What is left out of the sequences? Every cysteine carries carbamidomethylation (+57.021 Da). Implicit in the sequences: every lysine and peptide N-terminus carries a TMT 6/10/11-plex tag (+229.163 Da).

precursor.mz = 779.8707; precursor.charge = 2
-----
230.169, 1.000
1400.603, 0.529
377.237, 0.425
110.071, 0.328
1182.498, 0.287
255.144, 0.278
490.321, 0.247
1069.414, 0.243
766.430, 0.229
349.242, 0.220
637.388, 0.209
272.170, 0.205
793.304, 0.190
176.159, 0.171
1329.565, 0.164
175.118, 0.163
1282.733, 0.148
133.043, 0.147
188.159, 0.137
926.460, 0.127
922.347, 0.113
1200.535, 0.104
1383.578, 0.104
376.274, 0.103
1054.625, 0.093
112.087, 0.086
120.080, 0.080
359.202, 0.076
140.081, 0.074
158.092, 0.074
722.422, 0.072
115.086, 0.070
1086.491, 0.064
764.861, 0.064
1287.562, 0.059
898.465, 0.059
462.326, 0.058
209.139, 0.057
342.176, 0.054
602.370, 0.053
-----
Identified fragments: 175.118 is y1; 272.170 is y2; 359.202 is y3; 793.304 is y6; 922.347 is y7; 1069.414 is y8; 1182.498 is y9; 377.237 is b1; 490.321 is b2; 637.388 is b3; 766.430 is b4; 926.460 is b5; 1086.491 is b6; 1200.535 is b7; 1287.562 is b8; 158.092 is y1-NH3; 255.144 is y2-NH3; 342.176 is y3-NH3; 349.242 is a1; 462.326 is a2; 898.465 is a5; 112.087 is imm. R-NH3; 120.080 is imm. F; 133.043 is imm. C(cam); 230.169 is cleaved tag
Call: FLFECCNSPR (confidence 0.99)
Modified residues: only the fixed ones
Formula: C65[13C]4H104N17[15N]O19S2
Monoisotopic mass: 1557.7271 Da
Share of listed intensity explained: 69%
Bonds covered: 9 of 9
Taxon: Nematostella vectensis
Order not shown by the fragments: none

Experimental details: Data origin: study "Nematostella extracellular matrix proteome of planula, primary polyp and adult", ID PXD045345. Sample from Nematostella vectensis. The digest was prepared with trypsin. Mass spectrometer used: Q Exactive.